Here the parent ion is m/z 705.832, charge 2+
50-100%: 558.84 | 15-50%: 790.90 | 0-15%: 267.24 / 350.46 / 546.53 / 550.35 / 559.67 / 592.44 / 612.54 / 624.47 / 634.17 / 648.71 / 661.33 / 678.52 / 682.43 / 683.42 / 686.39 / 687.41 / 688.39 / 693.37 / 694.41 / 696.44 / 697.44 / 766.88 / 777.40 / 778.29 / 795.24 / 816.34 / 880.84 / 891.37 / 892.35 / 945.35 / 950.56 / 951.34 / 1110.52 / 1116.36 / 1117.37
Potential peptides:
1) YMPQNPC[Methylthio]VIATK (confidence 0.90)
Calculated monoisotopic mass: 1409.6505 Da
Share of listed intensity explained: 61%
Backbone bonds with an ion: 3 of 11
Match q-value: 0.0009
Protein's organism: Bemisia tabaci
Fragment ions: y10^2 = 558.84; y10 = 1116.36; y8 = 891.37; y7 = 777.40; y10 iso1 = 1117.37; y8 iso1 = 892.35; y7 iso1 = 778.29

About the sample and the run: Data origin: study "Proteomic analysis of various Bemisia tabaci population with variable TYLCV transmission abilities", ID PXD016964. The specimen is from Bemisia tabaci. Whole-body proteomes of nine laboratory-reared whitefly populations from two cryptic species (MEAM1 and MED) differing in their ability to transmit Tomato yellow leaf curl virus were compared. The aim was to find insect and bacterial symbiont proteins associated with efficient virus transmission, with three biological and three technical replicates per population. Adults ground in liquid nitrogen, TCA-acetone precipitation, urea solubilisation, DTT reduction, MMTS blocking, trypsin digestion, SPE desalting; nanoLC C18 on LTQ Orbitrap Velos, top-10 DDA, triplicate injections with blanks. Sample conditions: material: whole adult insects; medium: cotton seedlings. Cleaved with trypsin. The mass spectrometer used for acquisition was LTQ Orbitrap Velos. Fragment masses are of low resolution, good to about 0.5 m/z.